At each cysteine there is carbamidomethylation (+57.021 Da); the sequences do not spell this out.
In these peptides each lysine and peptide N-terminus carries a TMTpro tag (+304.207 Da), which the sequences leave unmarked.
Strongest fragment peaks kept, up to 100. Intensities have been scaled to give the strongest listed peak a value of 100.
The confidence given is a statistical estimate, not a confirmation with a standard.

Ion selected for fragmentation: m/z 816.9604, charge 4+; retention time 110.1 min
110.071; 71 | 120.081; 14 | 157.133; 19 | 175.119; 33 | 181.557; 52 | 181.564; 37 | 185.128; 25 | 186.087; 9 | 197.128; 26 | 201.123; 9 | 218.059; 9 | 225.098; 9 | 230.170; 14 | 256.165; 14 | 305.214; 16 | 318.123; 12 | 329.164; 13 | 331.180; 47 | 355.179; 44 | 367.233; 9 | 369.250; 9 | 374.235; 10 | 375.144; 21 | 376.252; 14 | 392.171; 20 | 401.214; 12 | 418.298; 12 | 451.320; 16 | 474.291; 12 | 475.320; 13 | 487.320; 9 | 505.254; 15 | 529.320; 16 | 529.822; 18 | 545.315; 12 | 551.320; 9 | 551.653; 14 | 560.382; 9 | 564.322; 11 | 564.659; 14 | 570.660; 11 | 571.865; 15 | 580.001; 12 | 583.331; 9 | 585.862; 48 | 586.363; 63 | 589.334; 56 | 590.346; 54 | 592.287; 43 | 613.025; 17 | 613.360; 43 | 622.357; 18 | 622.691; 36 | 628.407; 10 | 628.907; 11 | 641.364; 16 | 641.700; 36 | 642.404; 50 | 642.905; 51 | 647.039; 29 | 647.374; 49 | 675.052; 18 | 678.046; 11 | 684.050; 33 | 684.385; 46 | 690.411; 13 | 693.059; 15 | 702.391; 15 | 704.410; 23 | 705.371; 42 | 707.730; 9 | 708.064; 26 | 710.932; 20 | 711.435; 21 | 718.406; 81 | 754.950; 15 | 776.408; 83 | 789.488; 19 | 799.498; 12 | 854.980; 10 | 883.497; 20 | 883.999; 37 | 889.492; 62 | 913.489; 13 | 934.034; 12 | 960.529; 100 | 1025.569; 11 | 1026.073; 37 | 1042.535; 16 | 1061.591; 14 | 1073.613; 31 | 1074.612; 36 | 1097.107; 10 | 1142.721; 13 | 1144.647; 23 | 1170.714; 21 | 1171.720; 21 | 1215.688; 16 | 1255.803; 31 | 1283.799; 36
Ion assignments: 175.119 y1, 392.171 y3, 505.254 y4, 592.287 y5, 705.371 y6, 776.408 y7, 889.492 y8, 960.529 y9, 1073.613 y10, 1144.647 y11, 1215.688 y12, 560.382 b2, 529.320 b7(2+), 1170.714 b8, 585.862 b8(2+), 1283.799 b9, 642.404 b9(2+), 710.932 b10(2+), 474.291 b10(3+), 551.320 b13(3+), 854.980 b14(2+), 883.497 b15(2+), 589.334 b15(3+), 622.357 b16(3+), 641.364 b17(3+), 1025.569 b18(2+), 684.050 b18(3+), 707.730 b19(3+), 318.123 y2-NH3, 375.144 y3-NH3, 1142.721 a8, 1255.803 a9, 256.165 AAI internal, 369.250 AIAI internal, 110.071 Imm-H, 305.214 cleaved tag, 529.822 b7(2+) isotope, 551.653 b13(3+) isotope, 586.363 b8(2+) isotope, 622.691 b16(3+) isotope, 641.700 b17(3+) isotope, 642.905 b9(2+) isotope, 684.385 b18(3+) isotope, 711.435 b10(2+) isotope, 883.999 b15(2+) isotope, 1074.612 y10 isotope, 1171.720 b8 isotope
Candidate: VRPGETLLIHSGSGGVGQAAIAIALSLGCR - 0.99
Modifications: only the fixed ones
Elemental formula: C135[13C]7H243N41[15N]2O42S
Precursor error: +0.9 ppm
Intensity explained: 57%
Bonds covered: 21 of 29
From protein: Fatty acid synthase (FASN, P49327)
Residues: 1665-1694
Precursor neutral mass: 3263.812 Da
Order not shown by the fragments: V1-R2, P3-L7, S11-S13, G28-C29

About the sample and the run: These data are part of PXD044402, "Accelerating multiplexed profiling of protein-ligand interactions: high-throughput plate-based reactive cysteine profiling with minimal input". The sample comes from Homo sapiens. The study develops a plate-based, low-input, 18-plex TMT reactive cysteine profiling platform and uses it to screen electrophile libraries and covalent drugs for cysteine engagement in native human cell proteomes. Compound-treated lysates are labelled with a desthiobiotin iodoacetamide probe, multiplexed with TMT, enriched on streptavidin and analysed by LC-MS/MS. Sample conditions: strain: HEK293T; material: cell lysate; extract: DBIA-labelled cysteine peptides, streptavidin enrichment. The digest was prepared with trypsin. The instrument was Orbitrap Eclipse, and the fragmentation method was HCD.